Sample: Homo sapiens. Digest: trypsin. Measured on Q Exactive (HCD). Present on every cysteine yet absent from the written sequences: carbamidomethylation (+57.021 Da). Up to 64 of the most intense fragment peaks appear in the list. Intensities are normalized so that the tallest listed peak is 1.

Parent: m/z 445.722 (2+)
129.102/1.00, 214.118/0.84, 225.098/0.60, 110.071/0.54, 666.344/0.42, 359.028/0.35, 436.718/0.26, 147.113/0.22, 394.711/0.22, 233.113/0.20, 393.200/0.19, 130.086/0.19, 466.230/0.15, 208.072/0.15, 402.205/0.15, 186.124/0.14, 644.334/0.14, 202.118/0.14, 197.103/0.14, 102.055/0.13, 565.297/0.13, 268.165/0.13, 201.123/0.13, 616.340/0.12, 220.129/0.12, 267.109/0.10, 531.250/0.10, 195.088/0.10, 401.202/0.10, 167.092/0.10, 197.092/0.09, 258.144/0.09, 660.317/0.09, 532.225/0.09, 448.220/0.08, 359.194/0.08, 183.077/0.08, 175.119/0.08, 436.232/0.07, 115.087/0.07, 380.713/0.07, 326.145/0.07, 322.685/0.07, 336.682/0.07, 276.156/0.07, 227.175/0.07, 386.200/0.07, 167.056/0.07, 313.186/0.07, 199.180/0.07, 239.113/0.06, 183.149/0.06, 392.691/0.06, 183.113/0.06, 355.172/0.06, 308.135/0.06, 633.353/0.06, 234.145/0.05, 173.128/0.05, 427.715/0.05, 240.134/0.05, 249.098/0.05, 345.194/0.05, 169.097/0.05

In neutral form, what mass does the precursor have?
889.429 Da; that is (m/z − 1.00728) times 2.

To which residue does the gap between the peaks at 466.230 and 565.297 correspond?
Here the gap is 99.067, a match for valine (V) with its residue mass of 99.068.

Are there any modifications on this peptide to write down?
Yes, the peptide has oxidation to kynurenine on W5.

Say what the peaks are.
147.113 y1 +K
276.156 y2 +E
466.230 y3 +W[+3.9949]
565.297 y4 +V
666.344 y5 +T
402.205 y6++ +H
225.098 b2 +SH
326.145 b3 +T
129.102 y1-H2O
130.086 y1-NH3
258.144 y2-H2O
448.220 y3-H2O
393.200 y6-H2O++
308.135 b3-H2O
197.103 a2
436.718 parent-H2O++
102.055 imm. E
110.071 imm. H

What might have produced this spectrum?
SHTVW[+3.9949]EK
Match probability: 90%

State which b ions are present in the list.
b2 and b3.

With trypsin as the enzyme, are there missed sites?
No site was missed.